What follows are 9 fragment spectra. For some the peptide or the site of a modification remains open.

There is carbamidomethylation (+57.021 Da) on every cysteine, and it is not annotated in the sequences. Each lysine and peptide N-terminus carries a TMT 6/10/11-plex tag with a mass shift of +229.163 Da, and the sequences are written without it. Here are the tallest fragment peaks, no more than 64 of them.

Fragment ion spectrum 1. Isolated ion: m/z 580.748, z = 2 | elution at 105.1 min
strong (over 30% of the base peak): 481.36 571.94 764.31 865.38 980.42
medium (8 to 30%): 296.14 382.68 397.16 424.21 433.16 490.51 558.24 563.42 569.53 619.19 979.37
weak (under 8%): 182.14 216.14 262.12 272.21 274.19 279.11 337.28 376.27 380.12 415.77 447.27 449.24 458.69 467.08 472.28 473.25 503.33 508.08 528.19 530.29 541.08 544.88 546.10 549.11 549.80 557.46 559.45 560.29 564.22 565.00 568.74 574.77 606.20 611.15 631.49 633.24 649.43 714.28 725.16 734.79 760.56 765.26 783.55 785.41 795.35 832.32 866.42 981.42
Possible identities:
- ENCMTNY (98%)
Ions assigned: 182.14 y1; 279.11 y2-NH3; 296.14 y2; 380.12 y3-NH3; 397.16 y3; 473.25 b2; 571.94 parent-H2O++; 633.24 b3; 764.31 b4; 765.26 b4 isotope; 865.38 b5; 866.42 b5 isotope; 979.37 b6

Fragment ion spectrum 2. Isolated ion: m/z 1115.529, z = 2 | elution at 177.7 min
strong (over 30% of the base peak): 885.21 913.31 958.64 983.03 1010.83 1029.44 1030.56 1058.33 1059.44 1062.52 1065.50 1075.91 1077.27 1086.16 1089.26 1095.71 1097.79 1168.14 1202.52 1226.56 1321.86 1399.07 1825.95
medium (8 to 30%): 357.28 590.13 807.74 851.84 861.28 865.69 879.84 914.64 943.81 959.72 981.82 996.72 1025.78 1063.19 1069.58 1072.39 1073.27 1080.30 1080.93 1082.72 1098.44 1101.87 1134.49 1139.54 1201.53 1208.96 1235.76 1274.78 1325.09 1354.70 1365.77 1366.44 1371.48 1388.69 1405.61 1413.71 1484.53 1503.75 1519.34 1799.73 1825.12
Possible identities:
- AIEEEGGNPDEIEVISEGN (45%)
Ions assigned: 1029.44 b8; 1030.56 b8 isotope; 1201.53 y11; 1354.70 y13-H2O; 1799.73 y17-NH3; 1825.12 b15

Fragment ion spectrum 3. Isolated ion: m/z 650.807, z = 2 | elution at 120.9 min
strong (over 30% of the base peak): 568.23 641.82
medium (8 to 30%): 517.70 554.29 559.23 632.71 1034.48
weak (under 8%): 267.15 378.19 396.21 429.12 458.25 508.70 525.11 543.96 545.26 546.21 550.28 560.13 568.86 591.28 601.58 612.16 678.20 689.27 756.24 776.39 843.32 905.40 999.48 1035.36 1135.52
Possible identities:
- EVSSGSEETF (99%)
Ions assigned: 267.15 y2; 378.19 y3-H2O; 396.21 y3; 458.25 b2; 525.11 y4; 545.26 b3; 546.21 b3 isotope; 641.82 parent-H2O++; 689.27 b5; 756.24 y7; 776.39 b6; 843.32 y8; 905.40 b7; 1034.48 b8; 1035.36 b8 isotope; 1135.52 b9

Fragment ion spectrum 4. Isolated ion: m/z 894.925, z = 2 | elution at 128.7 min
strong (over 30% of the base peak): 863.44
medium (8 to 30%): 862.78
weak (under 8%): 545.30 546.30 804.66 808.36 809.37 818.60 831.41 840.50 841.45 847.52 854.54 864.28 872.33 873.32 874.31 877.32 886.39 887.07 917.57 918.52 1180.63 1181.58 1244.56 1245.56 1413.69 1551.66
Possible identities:
- M(ox)YGCDVGTDGSLLR (55%)
- M(ox)YGCDLGSDGSLLR (5%)
Ions assigned, taking the likeliest candidate: 545.30 y5; 854.54 b5-H2O; 872.33 b5; 873.32 b5 isotope; 917.57 y9; 1244.56 b9

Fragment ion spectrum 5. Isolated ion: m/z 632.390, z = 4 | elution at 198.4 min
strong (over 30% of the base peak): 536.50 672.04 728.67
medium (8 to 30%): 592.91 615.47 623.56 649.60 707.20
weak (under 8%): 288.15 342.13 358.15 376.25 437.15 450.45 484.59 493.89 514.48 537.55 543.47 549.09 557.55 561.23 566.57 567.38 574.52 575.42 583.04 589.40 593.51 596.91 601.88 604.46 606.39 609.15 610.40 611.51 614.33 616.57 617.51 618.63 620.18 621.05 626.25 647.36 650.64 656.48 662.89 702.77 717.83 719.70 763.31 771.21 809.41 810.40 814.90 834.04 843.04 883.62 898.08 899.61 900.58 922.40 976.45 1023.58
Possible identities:
- VTILN(deam)GASQDLIPQLKK (95%)
Ions assigned: 376.25 y1; 536.50 y5++; 543.47 b3; 592.91 y6++; 615.47 b10++; 649.60 y7++; 656.48 b4; 672.04 b11++; 707.20 y8++; 728.67 b12++; 899.61 b7; 900.58 b7 isotope

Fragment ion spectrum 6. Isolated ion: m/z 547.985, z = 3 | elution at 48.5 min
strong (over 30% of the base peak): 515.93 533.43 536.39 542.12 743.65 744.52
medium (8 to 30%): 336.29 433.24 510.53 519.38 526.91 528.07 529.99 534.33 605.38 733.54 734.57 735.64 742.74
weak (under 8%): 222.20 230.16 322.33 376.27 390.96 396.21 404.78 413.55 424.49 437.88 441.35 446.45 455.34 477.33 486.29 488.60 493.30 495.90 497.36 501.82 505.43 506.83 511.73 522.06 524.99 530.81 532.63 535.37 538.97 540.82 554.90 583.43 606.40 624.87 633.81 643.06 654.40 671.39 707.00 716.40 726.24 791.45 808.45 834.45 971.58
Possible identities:
- GRVEHTQAGTK (99%)
Ions assigned: 336.29 b4++; 376.27 y1; 404.78 b5++; 455.34 b6++; 477.33 y2; 486.29 y7++; 510.53 b7-H2O++; 519.38 b7++; 534.33 y3; 535.37 y3 isotope; 542.12 parent-H2O+++; 554.90 b8++; 583.43 b9++; 605.38 y4; 606.40 y4 isotope; 633.81 b10++; 654.40 b4-NH3; 671.39 b4; 733.54 y5; 791.45 b5-NH3; 808.45 b5; 834.45 y6; 971.58 y7

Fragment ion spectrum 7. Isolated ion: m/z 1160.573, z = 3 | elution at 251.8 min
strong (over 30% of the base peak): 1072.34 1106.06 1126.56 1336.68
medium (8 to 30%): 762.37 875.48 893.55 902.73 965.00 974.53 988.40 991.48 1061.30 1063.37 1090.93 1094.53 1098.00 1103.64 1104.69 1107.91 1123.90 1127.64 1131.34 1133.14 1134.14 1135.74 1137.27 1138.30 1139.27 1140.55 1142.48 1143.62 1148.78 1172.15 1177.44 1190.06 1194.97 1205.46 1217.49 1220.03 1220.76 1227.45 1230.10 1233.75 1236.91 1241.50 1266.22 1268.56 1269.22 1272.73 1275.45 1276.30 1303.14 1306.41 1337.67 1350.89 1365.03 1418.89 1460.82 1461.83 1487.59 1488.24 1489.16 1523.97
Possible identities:
- M(ox)YPTDDSAPLPAGTLDQPLFEVIQEAMQR via the M+1 peak (85%)
Ions assigned: 762.37 y6; 875.48 y7; 974.53 y8; 988.40 y17++; 1072.34 y19++; 1103.64 y9; 1104.69 y9 isotope; 1106.06 b19-H2O++; 1126.56 b8; 1127.64 b8 isotope; 1177.44 y21++; 1336.68 b10; 1337.67 b10 isotope; 1460.82 y12; 1461.83 y12 isotope

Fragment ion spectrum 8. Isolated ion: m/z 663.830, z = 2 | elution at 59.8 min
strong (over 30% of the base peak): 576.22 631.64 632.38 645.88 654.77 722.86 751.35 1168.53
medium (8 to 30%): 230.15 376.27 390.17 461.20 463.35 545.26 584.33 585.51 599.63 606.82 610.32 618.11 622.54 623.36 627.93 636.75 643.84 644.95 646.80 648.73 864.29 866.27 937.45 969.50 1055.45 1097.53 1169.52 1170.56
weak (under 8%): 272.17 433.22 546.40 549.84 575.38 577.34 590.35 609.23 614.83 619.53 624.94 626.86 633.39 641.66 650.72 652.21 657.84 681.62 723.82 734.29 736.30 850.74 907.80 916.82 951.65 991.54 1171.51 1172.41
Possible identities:
- CADCQSK (98%)
Ions assigned: 376.27 y1; 390.17 b1; 433.22 a2; 461.20 b2; 463.35 y2; 576.22 b3; 577.34 b3 isotope; 654.77 parent-H2O++; 734.29 y4-NH3; 736.30 b4; 751.35 y4; 864.29 b5; 866.27 y5; 937.45 y6

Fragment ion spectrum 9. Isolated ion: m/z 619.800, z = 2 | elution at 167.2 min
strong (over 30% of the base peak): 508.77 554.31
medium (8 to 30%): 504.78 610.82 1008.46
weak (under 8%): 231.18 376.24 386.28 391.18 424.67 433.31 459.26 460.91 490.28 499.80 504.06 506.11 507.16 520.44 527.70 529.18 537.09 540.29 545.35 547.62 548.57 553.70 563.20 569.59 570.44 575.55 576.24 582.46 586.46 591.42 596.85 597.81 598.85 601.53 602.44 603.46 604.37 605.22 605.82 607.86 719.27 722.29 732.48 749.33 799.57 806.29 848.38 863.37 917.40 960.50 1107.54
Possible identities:
- GVSMDECVL (90%)
Ions assigned: 386.28 b2; 391.18 y3; 604.37 b4; 605.22 b4 isotope; 610.82 parent-H2O++; 848.38 b6; 1008.46 b7; 1107.54 b8

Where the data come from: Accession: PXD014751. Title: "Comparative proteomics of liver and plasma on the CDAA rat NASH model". The biological material was derived from Rattus norvegicus. The digesting enzyme was trypsin. Recorded with CID fragmentation (instrument: Orbitrap Fusion Lumos). Fragment masses are of low resolution, good to about 0.5 m/z.